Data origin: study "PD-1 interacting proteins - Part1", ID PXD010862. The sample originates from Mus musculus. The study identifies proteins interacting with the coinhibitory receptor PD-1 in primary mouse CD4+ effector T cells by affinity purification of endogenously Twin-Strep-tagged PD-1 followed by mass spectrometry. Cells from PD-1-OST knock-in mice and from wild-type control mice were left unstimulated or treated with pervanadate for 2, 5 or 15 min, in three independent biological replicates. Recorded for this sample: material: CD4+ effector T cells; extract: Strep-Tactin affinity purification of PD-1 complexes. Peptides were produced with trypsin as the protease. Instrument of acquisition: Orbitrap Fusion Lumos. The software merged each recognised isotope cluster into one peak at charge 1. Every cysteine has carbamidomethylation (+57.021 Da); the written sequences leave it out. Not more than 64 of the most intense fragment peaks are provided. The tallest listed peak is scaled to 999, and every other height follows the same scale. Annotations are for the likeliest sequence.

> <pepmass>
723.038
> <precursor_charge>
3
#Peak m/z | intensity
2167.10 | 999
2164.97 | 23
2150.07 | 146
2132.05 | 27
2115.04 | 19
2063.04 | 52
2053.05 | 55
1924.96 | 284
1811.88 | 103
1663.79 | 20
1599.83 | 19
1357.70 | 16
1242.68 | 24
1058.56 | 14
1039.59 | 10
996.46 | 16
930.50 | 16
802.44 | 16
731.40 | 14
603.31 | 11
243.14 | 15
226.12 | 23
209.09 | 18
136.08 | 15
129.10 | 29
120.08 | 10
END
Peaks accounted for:
m/z 226.12: b2-NH3
m/z 243.14: b2
m/z 603.31: y5
m/z 731.40: y6
m/z 802.44: y7
m/z 930.50: y8
m/z 996.46: b9
m/z 1058.56: y9
m/z 1242.68: y11
m/z 1357.70: y12
m/z 1599.83: y14
m/z 1811.88: y16
m/z 1924.96: y17
m/z 2053.05: y18
m/z 2167.10: parent
Proposed sequence: NKLN[Ammonia-loss]DLEDALQQAKEDLAR
Certainty: 0.55
Other possibilities: N[Ammonia-loss]KLNDLEDALQQAKEDLAR 0.15; something else 0.30
Measured neutral mass: 2166.092 Da